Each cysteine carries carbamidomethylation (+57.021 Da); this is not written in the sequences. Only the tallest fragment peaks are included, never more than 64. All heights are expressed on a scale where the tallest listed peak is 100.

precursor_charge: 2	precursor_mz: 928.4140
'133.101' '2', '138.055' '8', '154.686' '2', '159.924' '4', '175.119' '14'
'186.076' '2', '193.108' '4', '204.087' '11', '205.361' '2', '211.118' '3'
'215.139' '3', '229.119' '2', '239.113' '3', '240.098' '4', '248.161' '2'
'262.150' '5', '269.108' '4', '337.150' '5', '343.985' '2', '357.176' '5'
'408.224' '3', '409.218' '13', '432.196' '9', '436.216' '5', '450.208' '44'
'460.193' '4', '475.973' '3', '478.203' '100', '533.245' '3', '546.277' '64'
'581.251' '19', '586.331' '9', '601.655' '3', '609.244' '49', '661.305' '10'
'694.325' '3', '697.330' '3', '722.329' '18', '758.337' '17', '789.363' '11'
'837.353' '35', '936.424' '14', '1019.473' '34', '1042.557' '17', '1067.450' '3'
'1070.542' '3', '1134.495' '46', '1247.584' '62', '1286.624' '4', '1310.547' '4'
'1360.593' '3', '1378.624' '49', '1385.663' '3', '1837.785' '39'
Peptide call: [Gln->pyro-Glu]-QQTHMLDVMQDHFSR - 99%
Bond coverage: 13 of 14; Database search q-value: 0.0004; Organism: Homo sapiens; Neutral mass: 1854.813 Da; Residues whose order the peaks leave open: Q1-Q2
Peak annotations:
ion	m/z
y1	175.119
int. TH-CO	211.118
int. LD	229.119
int. TH	239.113
b2	240.098
y2	262.150
int. HM	269.108
y3	409.218
a4	450.208
b4-H2O	460.193
b4	478.203
y4	546.277
a5	581.251
b5	609.244
y5	661.305
b6	722.329
y12 2+	758.337
y6	789.363
b7	837.353
b8	936.424
y8	1019.473
y9	1134.495
y10	1247.584
b11	1310.547
y11	1378.624

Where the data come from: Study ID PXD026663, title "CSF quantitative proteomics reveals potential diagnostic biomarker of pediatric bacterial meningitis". In terms of species, the sample is from Homo sapiens. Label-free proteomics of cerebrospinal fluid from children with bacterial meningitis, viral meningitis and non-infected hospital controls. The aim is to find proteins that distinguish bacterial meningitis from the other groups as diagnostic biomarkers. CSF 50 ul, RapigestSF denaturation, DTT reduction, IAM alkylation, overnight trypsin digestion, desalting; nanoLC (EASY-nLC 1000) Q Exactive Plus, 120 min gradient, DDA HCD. Recorded for this sample: material: cerebrospinal fluid. Digestion: trypsin. Note that fragments of known charge are reported as if singly charged.